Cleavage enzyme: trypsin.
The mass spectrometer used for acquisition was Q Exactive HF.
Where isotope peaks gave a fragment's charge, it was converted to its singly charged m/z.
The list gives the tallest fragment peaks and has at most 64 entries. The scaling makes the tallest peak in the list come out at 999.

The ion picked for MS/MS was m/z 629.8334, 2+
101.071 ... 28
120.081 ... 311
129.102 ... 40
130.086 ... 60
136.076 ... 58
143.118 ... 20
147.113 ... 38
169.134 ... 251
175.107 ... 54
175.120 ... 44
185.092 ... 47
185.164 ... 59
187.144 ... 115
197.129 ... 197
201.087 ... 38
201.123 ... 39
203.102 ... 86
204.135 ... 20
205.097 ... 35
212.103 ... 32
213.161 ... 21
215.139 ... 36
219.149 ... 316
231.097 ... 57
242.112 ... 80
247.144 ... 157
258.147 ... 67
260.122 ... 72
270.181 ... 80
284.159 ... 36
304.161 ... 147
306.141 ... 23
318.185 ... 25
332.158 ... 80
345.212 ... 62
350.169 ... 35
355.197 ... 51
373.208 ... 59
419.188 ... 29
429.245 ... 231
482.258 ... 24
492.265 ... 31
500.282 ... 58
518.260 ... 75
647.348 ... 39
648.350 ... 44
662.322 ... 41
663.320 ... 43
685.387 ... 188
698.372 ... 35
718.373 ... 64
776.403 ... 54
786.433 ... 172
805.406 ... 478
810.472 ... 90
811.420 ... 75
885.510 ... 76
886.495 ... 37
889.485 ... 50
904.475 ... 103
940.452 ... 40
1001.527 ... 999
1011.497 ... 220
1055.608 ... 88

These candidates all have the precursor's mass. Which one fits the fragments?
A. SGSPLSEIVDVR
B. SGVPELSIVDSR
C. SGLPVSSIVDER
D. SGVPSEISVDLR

The answer is C. Totals of matched b and y ions: 1 for A, 1 for B, 10 for C and 1 for D.

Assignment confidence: confident
Marked peaks:
y1	175.12
b3	258.15
internal PVS	284.16
y2	304.16
b4	355.20
y3	419.19
y9-H2O^2	492.27
y4	518.26
y6	718.37
y7	805.41
y8	904.48
y9	1001.53